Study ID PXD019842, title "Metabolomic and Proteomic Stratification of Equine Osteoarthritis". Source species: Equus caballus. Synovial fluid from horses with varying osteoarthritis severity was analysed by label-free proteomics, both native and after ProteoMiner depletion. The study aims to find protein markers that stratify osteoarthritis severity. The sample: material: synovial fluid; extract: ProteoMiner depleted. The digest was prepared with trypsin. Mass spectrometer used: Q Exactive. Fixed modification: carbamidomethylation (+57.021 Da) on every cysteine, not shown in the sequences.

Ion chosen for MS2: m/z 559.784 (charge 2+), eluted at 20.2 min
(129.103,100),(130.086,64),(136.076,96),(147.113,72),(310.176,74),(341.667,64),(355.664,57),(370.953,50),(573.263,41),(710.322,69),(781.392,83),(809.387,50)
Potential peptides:
#1 TEARDHVYK (98%)
Modifications: none
Chemical formula: C48H75N15O16
Backbone bonds with an ion: 4 of 8
Precursor neutral mass: 1117.553 Da
Residues the ladder does not order: T1-D5
Fragment assignments: y1-H2O+ (129.103) | y1-NH3+ (130.086) | imm Y (136.076) | y1+ (147.113) | y2+ (310.176) | b6++ (355.664) | b5+ (573.263) | b6+ (710.322) | a7+ (781.392) | b7+ (809.387)